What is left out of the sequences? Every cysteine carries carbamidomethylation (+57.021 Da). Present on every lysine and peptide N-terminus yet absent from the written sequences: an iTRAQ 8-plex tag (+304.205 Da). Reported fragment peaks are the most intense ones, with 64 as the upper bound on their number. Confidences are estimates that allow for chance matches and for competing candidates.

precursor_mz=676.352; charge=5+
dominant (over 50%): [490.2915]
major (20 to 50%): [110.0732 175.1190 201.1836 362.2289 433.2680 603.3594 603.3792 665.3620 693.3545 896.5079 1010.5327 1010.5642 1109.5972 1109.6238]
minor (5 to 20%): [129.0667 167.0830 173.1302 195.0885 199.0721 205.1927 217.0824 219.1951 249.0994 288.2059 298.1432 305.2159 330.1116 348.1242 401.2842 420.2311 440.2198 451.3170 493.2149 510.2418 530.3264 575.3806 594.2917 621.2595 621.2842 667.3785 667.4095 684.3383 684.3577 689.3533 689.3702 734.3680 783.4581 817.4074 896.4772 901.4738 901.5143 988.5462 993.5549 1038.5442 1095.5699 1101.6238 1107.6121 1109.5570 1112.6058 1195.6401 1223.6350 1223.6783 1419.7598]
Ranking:
  GAGIP[Oxidation]GQHGQITQQEMDTVVNTQHEILR [very likely]
Theoretical neutral mass: 3376.7101 Da
Bonds covered: 16 of 27
Source protein: L-type lectin-like domain-containing protein (LMAN1, A0ABI7XWC2)
Fragment assignments: 175.1190 (y1); 288.2059 (y2); 401.2842 (y3); 530.3264 (y4); 667.3785 (y5); 896.5079 (y7); 1010.5327 (y8); 1109.5972 (y9); 362.2289 (b1); 433.2680 (b2); 490.2915 (b3); 603.3792 (b4); 901.5143 (b7); 1038.5442 (b8); 1095.5699 (b9); 1223.6350 (b10); 1419.7598 (b12-H2O); 575.3806 (a4); 1010.5642 (a8); 1195.6401 (a10); 129.0667 (AG internal); 195.0885 (HG internal); 199.0721 (DT-H2O internal); 217.0824 (DT internal); 493.2149 (P[Oxidation]GQHG internal); 110.0732 (Imm-H)

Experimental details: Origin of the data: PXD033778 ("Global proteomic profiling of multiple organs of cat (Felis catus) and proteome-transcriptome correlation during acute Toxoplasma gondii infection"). Species: Felis catus. Recorded for this sample: time: 7 days post-infection. The digesting enzyme was trypsin. Data were collected on TripleTOF 5600.